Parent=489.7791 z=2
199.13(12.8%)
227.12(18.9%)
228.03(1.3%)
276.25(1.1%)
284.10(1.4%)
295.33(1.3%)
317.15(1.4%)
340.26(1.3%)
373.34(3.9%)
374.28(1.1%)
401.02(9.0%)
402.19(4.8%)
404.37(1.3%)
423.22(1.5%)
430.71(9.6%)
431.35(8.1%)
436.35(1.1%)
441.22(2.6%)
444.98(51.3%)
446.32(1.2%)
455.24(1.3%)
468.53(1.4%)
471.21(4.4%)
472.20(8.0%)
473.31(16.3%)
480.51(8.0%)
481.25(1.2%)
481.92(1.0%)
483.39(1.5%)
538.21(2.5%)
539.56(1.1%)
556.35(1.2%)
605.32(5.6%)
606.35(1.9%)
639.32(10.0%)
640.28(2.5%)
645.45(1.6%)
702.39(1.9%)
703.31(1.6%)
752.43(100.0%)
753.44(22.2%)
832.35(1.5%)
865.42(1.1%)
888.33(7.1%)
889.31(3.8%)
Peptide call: IIITDFEK (confidence 99%)
PTMs: none; Formula: C46H75N9O14; Monoisotopic mass: 977.5433 Da; Bond coverage: 3 of 7; Source protein: Polyribonucleotide nucleotidyltransferase (pnp, A0A1M6CEG3)
Explained peaks:
* 639.32 = y5
* 752.43 = y6 +I
* 227.12 = b2 +II
* 441.22 = b4 +IT
* 199.13 = a2
* 480.51 = prec-H2O 2+
* 640.28 = y5 isotope
* 753.44 = y6 isotope

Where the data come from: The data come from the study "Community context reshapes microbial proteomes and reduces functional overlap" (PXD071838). Seven gut bacterial species were grown in YCFA medium with wheat straw fiber or fructose as single cultures, pairwise cultures and four-member consortia to test how community partners reshape each species' proteome. Cell pellets and culture supernatants were profiled by GeLC-MS/MS or fractionated shotgun proteomics. Pellets sonicated, supernatant proteins enriched with StrataClean beads; SDS-PAGE lanes cut and in-gel digested (pairwise pellets: S-Trap plus basic pH RP fractionation). C18 nanoLC 100 min gradient, CID on LTQ Orbitrap, Orbitrap Velos Pro or Orbitrap Elite. The proteins were cleaved with trypsin. Method used for fragmentation: CID. Low-resolution MS/MS; allow 0.5 m/z on fragment masses.